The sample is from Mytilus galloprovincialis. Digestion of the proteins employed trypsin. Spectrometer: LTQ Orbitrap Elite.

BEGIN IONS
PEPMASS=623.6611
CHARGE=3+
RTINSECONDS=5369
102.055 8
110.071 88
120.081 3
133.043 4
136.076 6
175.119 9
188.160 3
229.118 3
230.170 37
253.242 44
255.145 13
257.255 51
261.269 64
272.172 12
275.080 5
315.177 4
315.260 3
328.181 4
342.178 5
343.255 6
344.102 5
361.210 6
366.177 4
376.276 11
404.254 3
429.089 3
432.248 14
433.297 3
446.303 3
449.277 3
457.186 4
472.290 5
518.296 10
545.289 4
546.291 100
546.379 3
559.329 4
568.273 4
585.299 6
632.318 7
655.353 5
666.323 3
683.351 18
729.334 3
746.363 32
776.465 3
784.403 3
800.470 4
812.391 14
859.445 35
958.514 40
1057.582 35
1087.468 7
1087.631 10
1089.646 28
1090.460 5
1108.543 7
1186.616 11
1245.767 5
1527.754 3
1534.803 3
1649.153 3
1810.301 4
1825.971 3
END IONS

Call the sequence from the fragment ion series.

The precursor appears at m/z 623.6611 with charge 3+; its neutral mass is 1867.961 Da.

Series: y; read from: C-terminus; start: water plus a proton (19.018):
y1 175.119: +156.101 = R
y2 272.172: +97.053 = P
y4 472.290: +200.118 = a gap that could be L/I + S, or T + V
y5 632.318: +160.028 = C(+57.02)
y6 746.363: +114.045 = N
y7 859.445: +113.082 = L/I
y8 958.514: +99.069 = V
y9 1057.582: +99.068 = V
y10 1186.616: +129.034 = E
Step from the last y ion to MH+: 682.35 = a stretch that the mass alone does not identify

b fragments, read from the N-terminus, starting with one proton (1.007):
b1 361.210: +360.203 = M with the terminal +229.16
b2 432.248: +71.038 = A
b3 546.291: +114.043 = N
b4 683.351: +137.060 = H
b5 812.391: +129.040 = E

The steps fix [TMT6plex]-MANHEVVLNC[Carbamidomethyl]<gap 200.118>PR, where a mass stands for residues that they leave open. I and L are not distinguished.

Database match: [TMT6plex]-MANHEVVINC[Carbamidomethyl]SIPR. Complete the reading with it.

Gap 200.118 -> SI (200.116)
Peptide mass: 1867.960 Da (calculated).

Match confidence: 0.99
Annotation: 175.119 -> y1 | 272.172 -> y2 | 472.290 -> y4 | 632.318 -> y5 | 746.363 -> y6 | 859.445 -> y7 | 958.514 -> y8 | 1057.582 -> y9 | 1186.616 -> y10 | 361.210 -> b1 | 432.248 -> b2 | 546.291 -> b3 | 683.351 -> b4 | 342.178 -> b4²⁺ | 812.391 -> b5 | 255.145 -> y2-NH3 | 729.334 -> y6-NH3 | 585.299 -> y10-NH3²⁺ | 666.323 -> b4-NH3 | 404.254 -> a2 | 518.296 -> a3 | 655.353 -> a4 | 229.118 -> int EV | 275.080 -> int NC[Carbamidomethyl] | 366.177 -> int HEV | 102.055 -> immonium E | 110.071 -> immonium H | 133.043 -> immonium C(cam) | 230.170 -> intact tag